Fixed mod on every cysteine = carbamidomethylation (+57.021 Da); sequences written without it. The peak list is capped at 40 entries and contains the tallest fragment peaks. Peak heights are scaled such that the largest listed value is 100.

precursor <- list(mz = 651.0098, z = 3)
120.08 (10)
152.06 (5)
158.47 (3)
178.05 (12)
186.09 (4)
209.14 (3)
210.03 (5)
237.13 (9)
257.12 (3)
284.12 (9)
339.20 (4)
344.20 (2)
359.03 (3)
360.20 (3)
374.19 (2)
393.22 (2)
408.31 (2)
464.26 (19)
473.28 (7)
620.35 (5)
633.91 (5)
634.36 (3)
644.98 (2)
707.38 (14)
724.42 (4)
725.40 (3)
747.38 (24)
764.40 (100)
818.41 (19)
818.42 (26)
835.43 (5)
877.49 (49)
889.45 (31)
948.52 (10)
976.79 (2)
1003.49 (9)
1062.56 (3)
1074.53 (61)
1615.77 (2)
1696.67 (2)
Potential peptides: {"HVGVAPADAANALGSFINAR": "99%"}
PTMs: none
Formula: C85H135N27O26
Monoisotopic mass: 1950.0072 Da
Precursor error: +0.2 ppm
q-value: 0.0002
Order not shown by the fragments: H1-V2, G3-V4, P6-D8, N18-R20
Fragment assignments:
764.40: y7
1074.53: b12
877.49: y8
889.45: b10
818.42: b9
747.38: b8
464.26: b5
707.38: y6
120.08: imm(F)
948.52: y9
284.12: int. PAD
237.13: b2
1003.49: b11
473.28: y4
620.35: y5
339.20: int. VAPA
186.09: int. AN
209.14: a2
360.20: y3
1062.56: y10
257.12: int. AAN
374.19: b8^2
393.22: b4

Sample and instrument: Source organism: Escherichia coli. Experimental condition: strain: chi1488 (minicell-producing); material: minicells (cell poles); extract: anti-GFP pull-down of MS2-GFP-bound RNA, on-bead tryptic digest. Protein cleavage by trypsin. The instrument was Q Exactive Plus. The peak lists were processed by MaxQuant, which moves fragments of known charge to their 1+ m/z.